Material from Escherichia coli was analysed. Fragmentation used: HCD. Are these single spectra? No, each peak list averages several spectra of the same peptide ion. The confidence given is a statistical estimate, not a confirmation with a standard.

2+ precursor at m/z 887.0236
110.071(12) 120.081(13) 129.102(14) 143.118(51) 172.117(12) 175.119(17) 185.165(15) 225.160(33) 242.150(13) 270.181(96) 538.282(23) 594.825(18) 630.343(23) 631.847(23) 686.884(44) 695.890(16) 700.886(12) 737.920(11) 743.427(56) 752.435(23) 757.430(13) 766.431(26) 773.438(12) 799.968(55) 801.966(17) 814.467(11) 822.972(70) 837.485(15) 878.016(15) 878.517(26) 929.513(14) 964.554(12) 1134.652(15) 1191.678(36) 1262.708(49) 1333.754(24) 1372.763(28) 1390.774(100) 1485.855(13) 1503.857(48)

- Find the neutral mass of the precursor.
  First m/z − 1.00728, then × 2: 1772.033 Da.

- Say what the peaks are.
  y9 = 964.554 | y11 = 1134.652 | y12 = 1191.678 | y13 = 1262.708 | y14 = 1333.754 | y15 = 1390.774 | y15^2 = 695.890 | y16 = 1503.857 | y16^2 = 752.435 | y17^2 = 801.966 | y18^2 = 837.485 | b3 = 270.181 | a2 = 143.118 | precursor-H2O^2 = 878.016 | internal LGA = 242.150 | precursor-H2O^2 iso1 = 878.517

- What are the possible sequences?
  VAVLGAAGGIGQALALLLK, carrying a potassium ion in place of a proton (+37.956 Da) at an undetermined site, probability 99%